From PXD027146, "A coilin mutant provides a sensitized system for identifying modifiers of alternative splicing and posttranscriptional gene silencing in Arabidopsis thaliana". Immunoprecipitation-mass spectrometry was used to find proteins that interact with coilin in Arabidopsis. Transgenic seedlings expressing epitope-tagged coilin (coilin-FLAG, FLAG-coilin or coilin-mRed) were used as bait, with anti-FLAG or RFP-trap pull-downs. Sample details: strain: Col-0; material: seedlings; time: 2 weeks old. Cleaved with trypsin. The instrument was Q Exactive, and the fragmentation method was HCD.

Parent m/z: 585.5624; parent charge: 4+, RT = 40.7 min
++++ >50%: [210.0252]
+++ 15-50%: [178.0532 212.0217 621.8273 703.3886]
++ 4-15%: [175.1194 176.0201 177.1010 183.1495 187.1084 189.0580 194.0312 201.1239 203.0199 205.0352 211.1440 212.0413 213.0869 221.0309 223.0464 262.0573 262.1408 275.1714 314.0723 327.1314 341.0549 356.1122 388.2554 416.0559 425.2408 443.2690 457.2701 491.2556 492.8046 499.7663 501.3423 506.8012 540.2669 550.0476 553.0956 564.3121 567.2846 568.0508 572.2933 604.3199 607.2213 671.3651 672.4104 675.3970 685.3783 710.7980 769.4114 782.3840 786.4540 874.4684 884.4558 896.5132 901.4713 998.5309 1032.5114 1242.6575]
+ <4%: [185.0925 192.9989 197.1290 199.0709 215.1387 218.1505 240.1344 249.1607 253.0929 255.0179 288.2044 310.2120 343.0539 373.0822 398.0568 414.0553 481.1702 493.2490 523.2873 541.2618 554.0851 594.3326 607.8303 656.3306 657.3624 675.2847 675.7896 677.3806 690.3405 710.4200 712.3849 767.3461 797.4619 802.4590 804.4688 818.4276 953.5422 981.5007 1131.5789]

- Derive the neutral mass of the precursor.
  The calculation (m/z − 1.00728) × 4 returns 2338.220 Da.

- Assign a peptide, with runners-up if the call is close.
    GRDFKVPLVDDVPDNGNLIGAK (confidence 0.99)

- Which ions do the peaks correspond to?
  [(621.83, "b11^2"), (703.39, "b6"), (275.17, "y3"), (540.27, "internal PLVDD"), (901.47, "y9"), (604.32, "b5"), (786.45, "y8"), (499.77, "y10^2"), (388.26, "y4"), (671.37, "b12^2"), (672.41, "y7"), (769.41, "y8-17"), (998.53, "y10"), (491.26, "y10-17^2"), (564.31, "b10^2"), (675.40, "a6"), (685.38, "b6-18"), (1242.66, "b11"), (425.24, "internal PLVD"), (896.51, "b8-17"), (457.27, "b8^2"), (201.12, "y2-17"), (501.34, "y5"), (884.46, "y9-17"), (327.13, "internal PDN"), (506.80, "b9^2"), (218.15, "y2"), (310.21, "internal VPL"), (981.50, "y10-17")]

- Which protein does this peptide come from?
  Alpha-amylase 3, chloroplastic (AMY3, Q94A41), residues 206 to 227; the same sequence is also encoded elsewhere (other genes: 1).

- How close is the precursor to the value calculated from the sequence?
  The mass error is -3.3 ppm, as the calculated m/z is 585.5643.

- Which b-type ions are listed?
  b5, b6, b8, b9, b10, b11 and b12.

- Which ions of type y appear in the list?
  y2, y3, y4, y5, y7, y8, y9 and y10.